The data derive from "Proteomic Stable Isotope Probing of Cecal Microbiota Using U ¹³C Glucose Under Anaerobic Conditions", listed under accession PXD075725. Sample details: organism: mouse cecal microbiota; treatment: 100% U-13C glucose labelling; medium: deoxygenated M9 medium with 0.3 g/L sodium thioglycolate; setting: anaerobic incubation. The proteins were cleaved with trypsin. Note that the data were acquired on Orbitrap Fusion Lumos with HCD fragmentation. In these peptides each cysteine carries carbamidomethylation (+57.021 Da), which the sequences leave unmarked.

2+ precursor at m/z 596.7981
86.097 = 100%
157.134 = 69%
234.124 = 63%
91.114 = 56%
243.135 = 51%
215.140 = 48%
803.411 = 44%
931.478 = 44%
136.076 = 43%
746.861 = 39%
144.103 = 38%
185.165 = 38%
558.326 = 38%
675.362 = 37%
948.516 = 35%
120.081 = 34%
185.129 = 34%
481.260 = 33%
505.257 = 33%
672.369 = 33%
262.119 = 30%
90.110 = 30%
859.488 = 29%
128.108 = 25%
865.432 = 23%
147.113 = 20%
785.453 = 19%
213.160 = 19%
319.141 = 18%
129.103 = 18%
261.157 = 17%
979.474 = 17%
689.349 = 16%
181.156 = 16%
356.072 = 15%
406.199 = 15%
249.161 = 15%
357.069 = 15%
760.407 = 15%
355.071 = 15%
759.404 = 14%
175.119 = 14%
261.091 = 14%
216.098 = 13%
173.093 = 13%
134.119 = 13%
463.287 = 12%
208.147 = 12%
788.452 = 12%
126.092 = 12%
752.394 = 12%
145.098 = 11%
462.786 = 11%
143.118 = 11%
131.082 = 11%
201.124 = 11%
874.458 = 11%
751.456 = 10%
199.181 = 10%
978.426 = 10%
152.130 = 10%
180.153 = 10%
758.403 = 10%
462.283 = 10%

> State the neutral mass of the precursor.
The m/z less the proton mass (1.00728), all multiplied by 2, is 1191.582 Da.

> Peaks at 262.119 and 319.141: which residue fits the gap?
The peaks are 57.022 apart, matching glycine (G) with residue mass 57.021.

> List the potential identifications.
1. NFGAQGIGLCR: very strong

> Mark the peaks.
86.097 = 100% immonium L/I
157.134 = 69% none
234.124 = 63% a2
91.114 = 56% none
243.135 = 51% none
215.140 = 48% none
803.411 = 44% none
931.478 = 44% y9
136.076 = 43% none
746.861 = 39% none
144.103 = 38% none
185.165 = 38% none
558.326 = 38% none
675.362 = 37% y6
948.516 = 35% none
120.081 = 34% immonium F
185.129 = 34% none
481.260 = 33% none
505.257 = 33% y4
672.369 = 33% none
262.119 = 30% b2
90.110 = 30% none
859.488 = 29% none
128.108 = 25% none
865.432 = 23% none
147.113 = 20% none
785.453 = 19% none
213.160 = 19% none
319.141 = 18% b3
129.103 = 18% none
261.157 = 17% none
979.474 = 17% none
689.349 = 16% none
181.156 = 16% none
356.072 = 15% none
406.199 = 15% none
249.161 = 15% none
357.069 = 15% none
760.407 = 15% none
355.071 = 15% none
759.404 = 14% none
175.119 = 14% y1
261.091 = 14% none
216.098 = 13% none
173.093 = 13% none
134.119 = 13% none
463.287 = 12% none
208.147 = 12% none
788.452 = 12% none
126.092 = 12% none
752.394 = 12% none
145.098 = 11% none
462.786 = 11% none
143.118 = 11% none
131.082 = 11% none
201.124 = 11% none
874.458 = 11% y8
751.456 = 10% none
199.181 = 10% none
978.426 = 10% none
152.130 = 10% none
180.153 = 10% none
758.403 = 10% none
462.283 = 10% none

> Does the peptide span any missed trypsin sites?
The peptide contains none.

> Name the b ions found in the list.
b2 and b3.